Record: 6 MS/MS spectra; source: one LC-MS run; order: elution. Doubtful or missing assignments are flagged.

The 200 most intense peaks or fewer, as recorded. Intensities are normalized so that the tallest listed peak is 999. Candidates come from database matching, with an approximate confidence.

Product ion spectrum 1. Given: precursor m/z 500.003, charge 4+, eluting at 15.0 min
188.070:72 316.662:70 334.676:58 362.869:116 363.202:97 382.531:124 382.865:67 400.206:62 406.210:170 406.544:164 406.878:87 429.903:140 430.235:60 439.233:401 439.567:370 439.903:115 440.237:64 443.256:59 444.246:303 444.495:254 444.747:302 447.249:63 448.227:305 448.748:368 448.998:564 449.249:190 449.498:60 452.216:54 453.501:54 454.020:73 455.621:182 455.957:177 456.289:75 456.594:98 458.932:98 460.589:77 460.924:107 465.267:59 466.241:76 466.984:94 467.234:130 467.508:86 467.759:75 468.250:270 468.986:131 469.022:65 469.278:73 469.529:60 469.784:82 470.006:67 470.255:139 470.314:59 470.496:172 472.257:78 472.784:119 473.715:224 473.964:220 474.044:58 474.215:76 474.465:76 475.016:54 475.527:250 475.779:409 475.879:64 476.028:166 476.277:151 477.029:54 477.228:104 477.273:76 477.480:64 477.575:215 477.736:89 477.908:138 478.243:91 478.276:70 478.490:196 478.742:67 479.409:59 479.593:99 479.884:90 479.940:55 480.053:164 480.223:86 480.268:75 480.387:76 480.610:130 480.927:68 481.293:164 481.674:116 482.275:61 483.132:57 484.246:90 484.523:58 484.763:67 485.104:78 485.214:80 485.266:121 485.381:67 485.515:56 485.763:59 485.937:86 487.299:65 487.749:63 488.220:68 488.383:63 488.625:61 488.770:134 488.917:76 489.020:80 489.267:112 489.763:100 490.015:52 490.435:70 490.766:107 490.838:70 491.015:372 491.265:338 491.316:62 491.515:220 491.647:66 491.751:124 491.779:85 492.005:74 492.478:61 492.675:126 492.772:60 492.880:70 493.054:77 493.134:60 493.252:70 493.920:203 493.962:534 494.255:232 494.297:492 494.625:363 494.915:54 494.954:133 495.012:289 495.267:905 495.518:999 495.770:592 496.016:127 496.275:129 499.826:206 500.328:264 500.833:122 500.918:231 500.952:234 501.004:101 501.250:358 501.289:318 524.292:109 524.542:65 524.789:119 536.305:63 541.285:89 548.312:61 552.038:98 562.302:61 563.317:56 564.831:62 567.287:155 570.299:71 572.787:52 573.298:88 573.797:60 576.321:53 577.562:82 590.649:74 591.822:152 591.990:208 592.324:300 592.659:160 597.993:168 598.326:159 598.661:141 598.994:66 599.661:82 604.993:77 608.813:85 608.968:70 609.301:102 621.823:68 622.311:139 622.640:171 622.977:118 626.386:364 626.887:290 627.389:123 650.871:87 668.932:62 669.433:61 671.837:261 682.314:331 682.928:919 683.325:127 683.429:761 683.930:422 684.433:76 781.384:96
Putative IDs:
* ERRPEPKHDAVDTGRAY 90%
Bonds covered: 7 of 16
Order not shown by the fragments: E1-E5, P6-K7, H8-D9, G14-Y17
Ion assignments: 334.68 (b5^2), 382.53 (b9^3), 382.87 (b9^3 iso1), 406.21 (b10^3), 406.54 (b10^3 iso1), 406.88 (b10^3 iso2), 439.23 (b11^3), 439.57 (b11^3 iso1), 439.90 (b11^3 iso2), 440.24 (b11^3 iso3), 447.25 (b7^2), 448.23 (y4-H2O), 466.24 (y4), 477.58 (b12^3), 477.91 (b12^3 iso1), 478.24 (b12^3 iso2), 567.29 (y5), 573.30 (b9^2), 573.80 (b9^2 iso1), 608.81 (b10^2), 682.31 (y6), 781.38 (y7)

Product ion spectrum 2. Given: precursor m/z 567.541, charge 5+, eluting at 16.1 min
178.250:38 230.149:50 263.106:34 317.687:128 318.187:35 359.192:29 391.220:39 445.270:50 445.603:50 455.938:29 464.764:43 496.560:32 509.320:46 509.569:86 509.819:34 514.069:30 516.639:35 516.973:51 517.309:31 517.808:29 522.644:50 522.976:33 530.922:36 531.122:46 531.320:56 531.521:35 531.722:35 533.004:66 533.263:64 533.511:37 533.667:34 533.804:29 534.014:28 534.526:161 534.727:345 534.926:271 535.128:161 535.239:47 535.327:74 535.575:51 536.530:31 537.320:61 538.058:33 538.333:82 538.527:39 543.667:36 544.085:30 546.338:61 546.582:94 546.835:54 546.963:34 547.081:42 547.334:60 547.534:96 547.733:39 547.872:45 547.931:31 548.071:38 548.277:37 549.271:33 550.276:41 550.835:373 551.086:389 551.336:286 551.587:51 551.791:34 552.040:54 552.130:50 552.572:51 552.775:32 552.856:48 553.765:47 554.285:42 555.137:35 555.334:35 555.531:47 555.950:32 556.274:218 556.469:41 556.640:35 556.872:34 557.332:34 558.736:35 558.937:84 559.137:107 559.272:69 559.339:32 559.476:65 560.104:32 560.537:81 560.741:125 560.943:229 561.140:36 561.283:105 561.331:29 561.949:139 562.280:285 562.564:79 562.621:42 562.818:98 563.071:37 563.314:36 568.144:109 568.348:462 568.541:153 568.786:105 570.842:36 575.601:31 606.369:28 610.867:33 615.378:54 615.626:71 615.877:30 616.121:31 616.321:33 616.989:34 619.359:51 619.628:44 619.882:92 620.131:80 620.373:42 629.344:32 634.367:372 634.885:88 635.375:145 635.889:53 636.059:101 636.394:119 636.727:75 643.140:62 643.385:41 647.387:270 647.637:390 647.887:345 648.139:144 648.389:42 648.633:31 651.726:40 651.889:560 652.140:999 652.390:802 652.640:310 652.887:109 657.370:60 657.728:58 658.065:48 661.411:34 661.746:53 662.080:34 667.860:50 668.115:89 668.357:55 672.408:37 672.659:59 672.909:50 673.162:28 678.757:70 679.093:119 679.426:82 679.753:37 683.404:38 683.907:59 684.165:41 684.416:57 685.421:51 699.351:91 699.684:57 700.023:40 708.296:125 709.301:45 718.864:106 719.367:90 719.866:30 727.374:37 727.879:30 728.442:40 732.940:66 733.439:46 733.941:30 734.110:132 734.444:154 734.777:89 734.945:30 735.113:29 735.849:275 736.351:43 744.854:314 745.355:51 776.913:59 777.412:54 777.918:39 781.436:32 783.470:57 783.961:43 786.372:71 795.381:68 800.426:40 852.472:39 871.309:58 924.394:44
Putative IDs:
* TKEQANKKLVKTVKKEKAFPSRKF 90%
Bonds covered: 13 of 23
Order not shown by the fragments: Q4-K7, L9-V10, K15-K17, P20-F24
Ion assignments: 230.15 (b2), 317.69 (y5^2), 318.19 (y5^2 iso1), 359.19 (b3), 391.22 (y6^2), 455.94 (y11^3), 464.76 (b8^2), 522.64 (y13^3), 522.98 (y13^3 iso1), 547.33 (y23^5), 547.53 (y23^5 iso1), 547.73 (y23^5 iso2), 547.93 (y23^5 iso3), 570.84 (b10^2), 619.36 (y10^2), 634.37 (y5), 634.89 (b11^2), 635.38 (y5 iso1), 636.06 (y16^3), 636.39 (y16^3 iso1), 636.73 (y16^3 iso2), 661.41 (b17^3), 661.75 (b17^3 iso1), 662.08 (b17^3 iso2), 678.76 (y17^3), 679.09 (y17^3 iso1), 679.43 (y17^3 iso2), 683.40 (y11^2), 683.91 (y11^2 iso1), 732.94 (y12^2), 733.44 (y12^2 iso1), 733.94 (y12^2 iso2), 734.11 (b19^3), 734.44 (b19^3 iso1), 734.78 (b19^3 iso2), 735.11 (b19^3 iso3), 781.44 (y6), 800.43 (b7), 852.47 (y7)

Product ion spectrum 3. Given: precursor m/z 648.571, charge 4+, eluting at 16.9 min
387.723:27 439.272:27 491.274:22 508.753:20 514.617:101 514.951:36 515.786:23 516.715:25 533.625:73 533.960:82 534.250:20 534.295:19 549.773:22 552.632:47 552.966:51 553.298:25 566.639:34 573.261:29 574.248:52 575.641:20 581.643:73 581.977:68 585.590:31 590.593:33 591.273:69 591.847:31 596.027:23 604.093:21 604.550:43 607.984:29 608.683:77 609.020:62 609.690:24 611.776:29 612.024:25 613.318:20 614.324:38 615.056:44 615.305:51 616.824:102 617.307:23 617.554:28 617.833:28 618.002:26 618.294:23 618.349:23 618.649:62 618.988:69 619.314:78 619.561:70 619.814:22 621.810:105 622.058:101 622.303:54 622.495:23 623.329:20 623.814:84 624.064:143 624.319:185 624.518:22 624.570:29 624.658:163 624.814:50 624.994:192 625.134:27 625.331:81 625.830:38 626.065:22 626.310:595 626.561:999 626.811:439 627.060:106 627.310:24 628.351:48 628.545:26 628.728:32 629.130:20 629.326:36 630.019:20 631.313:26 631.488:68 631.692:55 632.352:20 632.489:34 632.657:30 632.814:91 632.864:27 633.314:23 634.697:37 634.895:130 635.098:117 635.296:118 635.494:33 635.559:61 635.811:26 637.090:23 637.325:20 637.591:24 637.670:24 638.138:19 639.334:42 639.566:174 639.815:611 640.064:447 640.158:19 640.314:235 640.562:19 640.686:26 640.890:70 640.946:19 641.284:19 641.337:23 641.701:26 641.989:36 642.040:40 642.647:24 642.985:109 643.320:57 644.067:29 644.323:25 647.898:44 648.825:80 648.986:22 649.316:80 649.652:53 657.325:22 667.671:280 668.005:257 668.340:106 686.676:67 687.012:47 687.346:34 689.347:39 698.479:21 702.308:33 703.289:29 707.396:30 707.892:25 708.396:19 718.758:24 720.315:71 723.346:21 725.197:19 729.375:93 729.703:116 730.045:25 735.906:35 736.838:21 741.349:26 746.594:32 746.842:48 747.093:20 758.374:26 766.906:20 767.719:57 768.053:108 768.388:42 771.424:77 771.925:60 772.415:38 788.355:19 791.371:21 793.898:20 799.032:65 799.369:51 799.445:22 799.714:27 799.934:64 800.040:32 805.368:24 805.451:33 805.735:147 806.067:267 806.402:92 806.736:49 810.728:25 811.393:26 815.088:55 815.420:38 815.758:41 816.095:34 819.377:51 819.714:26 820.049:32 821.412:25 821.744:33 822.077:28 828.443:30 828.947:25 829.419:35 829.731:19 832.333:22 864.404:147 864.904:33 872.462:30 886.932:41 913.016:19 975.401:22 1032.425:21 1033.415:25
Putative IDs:
* KAREAAAKAASTVSAGAGGSEEGKDNSA 90%
Bonds covered: 12 of 27
Order not shown by the fragments: K1-A15, S27-A28
Ion assignments: 514.62 (b17^3), 514.95 (b17^3 iso1), 516.72 (y11-H2O^2), 533.63 (b18^3), 533.96 (b18^3 iso1), 534.25 (y5), 534.30 (b18^3 iso2), 552.63 (b19^3), 552.97 (b19^3 iso1), 553.30 (b19^3 iso2), 573.26 (y6-H2O), 574.25 (y6-NH3), 581.64 (b20^3), 581.98 (b20^3 iso1), 591.27 (y6), 644.07 (p-H2O^4), 644.32 (p-H2O^4 iso1), 667.67 (b22^3), 668.01 (b22^3 iso1), 668.34 (b22^3 iso2), 686.68 (b23^3), 687.01 (b23^3 iso1), 687.35 (b23^3 iso2), 702.31 (y7-H2O), 703.29 (y7-NH3), 707.40 (b15^2), 707.89 (b15^2 iso1), 708.40 (b15^2 iso2), 720.32 (y7), 729.38 (b24^3), 729.70 (b24^3 iso1), 735.91 (b16^2), 767.72 (b25^3), 768.05 (b25^3 iso1), 768.39 (b25^3 iso2), 771.42 (b17^2), 771.93 (b17^2 iso1), 799.93 (b18^2), 805.74 (b26^3), 806.07 (b26^3 iso1), 806.40 (b26^3 iso2), 806.74 (b26^3 iso3), 828.44 (b19^2), 828.95 (b19^2 iso1), 832.33 (y8-NH3), 975.40 (y10-H2O), 1032.43 (y11-H2O), 1033.42 (y11-NH3)

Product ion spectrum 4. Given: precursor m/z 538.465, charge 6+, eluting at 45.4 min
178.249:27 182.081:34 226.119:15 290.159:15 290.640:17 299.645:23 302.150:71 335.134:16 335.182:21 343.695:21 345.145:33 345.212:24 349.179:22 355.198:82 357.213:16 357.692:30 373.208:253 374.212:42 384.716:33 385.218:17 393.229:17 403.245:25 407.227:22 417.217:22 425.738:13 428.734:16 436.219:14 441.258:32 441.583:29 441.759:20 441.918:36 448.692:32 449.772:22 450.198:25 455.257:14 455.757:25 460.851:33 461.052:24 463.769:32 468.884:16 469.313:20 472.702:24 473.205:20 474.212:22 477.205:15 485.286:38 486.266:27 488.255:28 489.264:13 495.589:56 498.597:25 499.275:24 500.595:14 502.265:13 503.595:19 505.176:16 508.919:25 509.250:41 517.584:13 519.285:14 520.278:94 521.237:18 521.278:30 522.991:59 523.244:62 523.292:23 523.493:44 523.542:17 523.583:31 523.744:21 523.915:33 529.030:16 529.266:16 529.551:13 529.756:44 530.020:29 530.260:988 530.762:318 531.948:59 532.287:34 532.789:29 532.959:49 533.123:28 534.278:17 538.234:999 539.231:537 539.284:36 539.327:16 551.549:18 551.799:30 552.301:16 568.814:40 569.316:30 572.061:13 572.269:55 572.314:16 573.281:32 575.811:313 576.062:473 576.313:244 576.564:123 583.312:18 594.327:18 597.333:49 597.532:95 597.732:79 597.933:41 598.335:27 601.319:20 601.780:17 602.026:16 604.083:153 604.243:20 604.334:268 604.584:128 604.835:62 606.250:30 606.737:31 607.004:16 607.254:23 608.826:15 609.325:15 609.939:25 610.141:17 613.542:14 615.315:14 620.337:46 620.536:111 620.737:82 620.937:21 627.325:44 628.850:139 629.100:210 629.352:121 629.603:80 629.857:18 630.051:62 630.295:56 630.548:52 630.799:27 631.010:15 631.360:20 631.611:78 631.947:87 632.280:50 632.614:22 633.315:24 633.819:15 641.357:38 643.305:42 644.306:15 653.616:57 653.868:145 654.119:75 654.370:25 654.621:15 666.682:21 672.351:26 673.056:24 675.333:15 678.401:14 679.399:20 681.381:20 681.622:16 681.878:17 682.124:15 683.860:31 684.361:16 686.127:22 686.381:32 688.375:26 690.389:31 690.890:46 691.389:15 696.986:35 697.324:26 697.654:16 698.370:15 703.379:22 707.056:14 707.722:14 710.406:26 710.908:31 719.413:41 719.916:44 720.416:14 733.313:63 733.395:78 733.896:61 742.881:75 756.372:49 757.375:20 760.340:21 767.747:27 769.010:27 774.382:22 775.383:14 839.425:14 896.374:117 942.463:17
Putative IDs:
* KDNKEVVLPPISNRREVDFGPGVGRKGVY 60%
Ion assignments: 182.08 (y1), 226.12 (b2-H2O), 299.65 (b5-NH3^2), 349.18 (b6-NH3^2), 357.69 (b6^2), 407.23 (b7^2), 455.26 (b8-NH3^2), 463.77 (b8^2), 486.27 (b4), 568.81 (y11^2), 569.32 (y11^2 iso1), 615.32 (b5)

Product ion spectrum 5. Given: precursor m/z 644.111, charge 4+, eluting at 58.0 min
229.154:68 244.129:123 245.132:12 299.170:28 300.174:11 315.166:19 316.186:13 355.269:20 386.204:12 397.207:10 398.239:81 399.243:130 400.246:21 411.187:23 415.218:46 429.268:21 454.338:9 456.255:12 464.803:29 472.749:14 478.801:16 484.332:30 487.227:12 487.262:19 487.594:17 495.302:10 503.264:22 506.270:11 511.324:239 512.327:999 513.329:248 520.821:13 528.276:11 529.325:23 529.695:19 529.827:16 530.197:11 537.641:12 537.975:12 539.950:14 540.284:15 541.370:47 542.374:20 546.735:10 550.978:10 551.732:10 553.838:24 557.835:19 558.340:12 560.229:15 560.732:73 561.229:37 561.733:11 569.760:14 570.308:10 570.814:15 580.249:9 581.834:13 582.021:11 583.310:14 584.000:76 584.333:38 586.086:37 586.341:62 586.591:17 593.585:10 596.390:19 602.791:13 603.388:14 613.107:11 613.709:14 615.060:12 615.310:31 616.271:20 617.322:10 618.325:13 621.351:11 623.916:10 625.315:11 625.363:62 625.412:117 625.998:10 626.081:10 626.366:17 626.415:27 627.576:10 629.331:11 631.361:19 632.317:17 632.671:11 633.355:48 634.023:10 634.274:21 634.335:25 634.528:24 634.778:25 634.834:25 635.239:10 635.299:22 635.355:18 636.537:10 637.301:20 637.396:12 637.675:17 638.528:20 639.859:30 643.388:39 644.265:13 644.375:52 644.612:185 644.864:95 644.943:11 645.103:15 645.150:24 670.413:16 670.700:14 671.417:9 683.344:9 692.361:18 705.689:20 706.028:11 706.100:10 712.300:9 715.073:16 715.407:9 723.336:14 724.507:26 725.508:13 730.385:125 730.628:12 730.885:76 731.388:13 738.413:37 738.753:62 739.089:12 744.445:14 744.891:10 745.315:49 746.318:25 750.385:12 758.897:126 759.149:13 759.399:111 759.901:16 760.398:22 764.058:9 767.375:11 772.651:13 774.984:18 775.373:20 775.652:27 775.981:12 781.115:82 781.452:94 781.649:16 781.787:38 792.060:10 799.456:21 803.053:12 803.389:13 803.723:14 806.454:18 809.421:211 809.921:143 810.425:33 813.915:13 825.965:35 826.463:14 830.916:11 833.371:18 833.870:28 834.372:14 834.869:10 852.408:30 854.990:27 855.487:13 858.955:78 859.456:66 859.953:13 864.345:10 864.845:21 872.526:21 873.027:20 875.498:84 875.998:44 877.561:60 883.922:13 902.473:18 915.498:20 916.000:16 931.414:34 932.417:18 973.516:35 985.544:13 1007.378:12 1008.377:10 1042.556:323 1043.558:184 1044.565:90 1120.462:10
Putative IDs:
* TMKAAKILVTGPGQGRESAIREIF 90%
Bonds covered: 9 of 23
Order not shown by the fragments: T1-M2, P12-F24
Ion assignments: 316.19 (b6^2), 429.27 (b8^2), 478.80 (b9^2), 487.26 (y13^3), 487.59 (y13^3 iso1), 503.26 (b5), 506.27 (y14^3), 529.33 (b10^2), 529.83 (b10^2 iso1), 539.95 (y15^3), 540.28 (y15^3 iso1), 557.84 (b11^2), 558.34 (b11^2 iso1), 586.09 (y22^4), 586.34 (y22^4 iso1), 586.59 (y22^4 iso2), 631.36 (b6), 639.86 (p-NH3^4), 730.39 (y13^2), 730.89 (y13^2 iso1), 731.39 (y13^2 iso2), 738.41 (y21^3), 738.75 (y21^3 iso1), 739.09 (y21^3 iso2), 744.45 (b7), 750.39 (y14-NH3^2), 758.90 (y14^2), 759.40 (y14^2 iso1), 759.90 (y14^2 iso2), 760.40 (y14^2 iso3), 781.12 (y22^3), 781.45 (y22^3 iso1), 781.79 (y22^3 iso2), 809.42 (y15^2), 809.92 (y15^2 iso1), 810.43 (y15^2 iso2), 858.96 (y16^2), 859.46 (y16^2 iso1), 859.95 (y16^2 iso2), 915.50 (y17^2), 916.00 (y17^2 iso1)

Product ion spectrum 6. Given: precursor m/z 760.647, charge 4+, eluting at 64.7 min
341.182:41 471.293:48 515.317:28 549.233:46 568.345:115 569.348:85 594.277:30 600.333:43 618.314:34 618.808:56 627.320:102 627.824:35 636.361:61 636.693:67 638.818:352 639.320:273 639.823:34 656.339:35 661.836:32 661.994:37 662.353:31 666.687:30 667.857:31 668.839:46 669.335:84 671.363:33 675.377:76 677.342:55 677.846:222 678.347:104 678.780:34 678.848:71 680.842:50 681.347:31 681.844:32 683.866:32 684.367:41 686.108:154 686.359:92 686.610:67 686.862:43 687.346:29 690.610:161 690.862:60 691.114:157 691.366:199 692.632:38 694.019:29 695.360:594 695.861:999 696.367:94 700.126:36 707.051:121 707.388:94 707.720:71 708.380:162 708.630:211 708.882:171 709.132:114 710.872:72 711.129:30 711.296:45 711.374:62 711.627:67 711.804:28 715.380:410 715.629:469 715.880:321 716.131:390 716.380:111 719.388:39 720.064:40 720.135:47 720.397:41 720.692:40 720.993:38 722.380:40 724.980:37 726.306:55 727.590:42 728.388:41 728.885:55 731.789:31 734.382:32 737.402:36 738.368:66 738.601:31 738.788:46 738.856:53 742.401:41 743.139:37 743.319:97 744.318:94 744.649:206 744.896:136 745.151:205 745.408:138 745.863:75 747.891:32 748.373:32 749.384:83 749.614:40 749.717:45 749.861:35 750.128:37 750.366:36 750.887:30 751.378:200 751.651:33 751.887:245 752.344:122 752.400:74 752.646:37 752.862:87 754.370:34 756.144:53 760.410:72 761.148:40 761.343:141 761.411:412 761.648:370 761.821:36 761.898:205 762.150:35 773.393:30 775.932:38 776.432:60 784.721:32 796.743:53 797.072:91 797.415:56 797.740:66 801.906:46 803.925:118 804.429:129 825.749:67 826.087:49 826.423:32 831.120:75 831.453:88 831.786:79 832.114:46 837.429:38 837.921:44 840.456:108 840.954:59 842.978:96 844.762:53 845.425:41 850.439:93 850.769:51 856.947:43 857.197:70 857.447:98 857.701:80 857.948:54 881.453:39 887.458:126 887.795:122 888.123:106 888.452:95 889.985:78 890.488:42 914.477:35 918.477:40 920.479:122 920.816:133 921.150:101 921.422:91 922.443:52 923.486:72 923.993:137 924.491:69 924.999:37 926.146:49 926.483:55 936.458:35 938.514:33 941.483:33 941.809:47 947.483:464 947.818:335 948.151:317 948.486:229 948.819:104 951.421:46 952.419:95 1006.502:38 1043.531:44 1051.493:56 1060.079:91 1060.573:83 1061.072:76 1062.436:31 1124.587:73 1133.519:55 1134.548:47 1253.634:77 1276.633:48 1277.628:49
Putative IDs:
* AKSM[+15.9949]DTSLAPDKVELATISRDAASGKVVY 99%
Bonds covered: 16 of 28
Order not shown by the fragments: A1-K2, M4-D5, T6-A9, P10-D11, T17-D21, V28-Y29
Ion assignments: 549.23 (b5), 636.36 (y18^3), 636.69 (y18^3 iso1), 680.84 (b13^2), 681.35 (b13^2 iso1), 681.84 (b13^2 iso2), 683.87 (y13^2), 684.37 (y13^2 iso1), 707.05 (y20^3), 707.39 (y20^3 iso1), 707.72 (y20^3 iso2), 710.87 (y14-NH3^2), 711.37 (y14-NH3^2 iso1), 719.39 (y14^2), 744.65 (p-CH4SO^4), 744.90 (p-CH4SO^4 iso1), 745.15 (p-CH4SO^4 iso2), 745.41 (p-CH4SO^4 iso3), 749.38 (b21^3), 749.72 (b21^3 iso1), 756.14 (p-H2O^4), 775.93 (y15^2), 776.43 (y8-H2O), 796.74 (b23^3), 797.07 (b23^3 iso1), 801.91 (b15^2), 825.75 (b24^3), 826.09 (b24^3 iso1), 826.42 (b24^3 iso2), 831.12 (y24^3), 831.45 (y24^3 iso1), 831.79 (y24^3 iso2), 832.11 (y24^3 iso3), 837.43 (b16^2), 840.46 (y16^2), 840.95 (y16^2 iso1), 844.76 (b25^3), 887.46 (b26^3), 887.80 (b26^3 iso1), 888.12 (b26^3 iso2), 888.45 (b26^3 iso3), 889.99 (y17^2), 890.49 (y17^2 iso1), 918.48 (y26^3), 920.48 (b27^3), 920.82 (b27^3 iso1), 921.15 (b27^3 iso2), 947.48 (y27^3), 947.82 (y27^3 iso1), 948.15 (y27^3 iso2), 948.49 (y27^3 iso3), 1060.08 (y20^2), 1060.57 (y20^2 iso1), 1061.07 (y20^2 iso2), 1133.52 (b11)

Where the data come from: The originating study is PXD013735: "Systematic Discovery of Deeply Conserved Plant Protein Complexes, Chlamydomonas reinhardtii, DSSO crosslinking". Sample from Chlamydomonas reinhardtii. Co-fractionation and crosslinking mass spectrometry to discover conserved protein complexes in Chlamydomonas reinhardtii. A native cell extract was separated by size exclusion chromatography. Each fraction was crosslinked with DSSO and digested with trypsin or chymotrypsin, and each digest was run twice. Recorded for this sample: run type: fraction series; strain: UTEX 90; material: whole-cell native extract; treatment: DSSO crosslinking (0.5 mM, 1 hour); extract: size exclusion chromatography fraction of native extract; fraction: SEC fraction 15. The digesting enzyme was chymotrypsin. Run on Orbitrap Fusion Lumos, fragmented with CID.